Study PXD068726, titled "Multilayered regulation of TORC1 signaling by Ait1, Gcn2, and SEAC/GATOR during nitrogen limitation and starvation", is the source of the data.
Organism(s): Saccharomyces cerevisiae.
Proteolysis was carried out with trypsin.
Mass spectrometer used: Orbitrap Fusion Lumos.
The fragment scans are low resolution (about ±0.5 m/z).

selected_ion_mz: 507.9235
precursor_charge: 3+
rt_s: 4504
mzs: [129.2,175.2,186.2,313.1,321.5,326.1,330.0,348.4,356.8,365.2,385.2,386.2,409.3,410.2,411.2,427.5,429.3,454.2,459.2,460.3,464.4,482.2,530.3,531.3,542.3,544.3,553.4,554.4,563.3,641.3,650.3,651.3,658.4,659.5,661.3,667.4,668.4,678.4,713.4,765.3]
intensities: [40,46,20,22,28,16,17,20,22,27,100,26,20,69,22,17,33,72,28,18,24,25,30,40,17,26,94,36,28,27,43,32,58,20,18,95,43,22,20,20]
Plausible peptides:
#1 SNKVDNVNVS(+79.97)PLR	99%
Calculated monoisotopic mass: 1520.7348 Da; Bonds covered: 7 of 12; Protein match: Suppressor of rad53 lethality (SRL3, A7A050); Protein positions: 203-215; Protein's organism: Saccharomyces cerevisiae; Stretches of unproven order: S1-N2, K3-V4, N8-S10, P11-L12
Peak annotations:
175.2 → y1
385.2 → y3
765.3 → y6
661.3 → y11^2
429.3 → b4
544.3 → b5
658.4 → b6
454.2 → y4-H3PO4
553.4 → y5-H3PO4
641.3 → b6-NH3
386.2 → y3 13C
554.4 → y5-H3PO4 13C
659.5 → b6 13C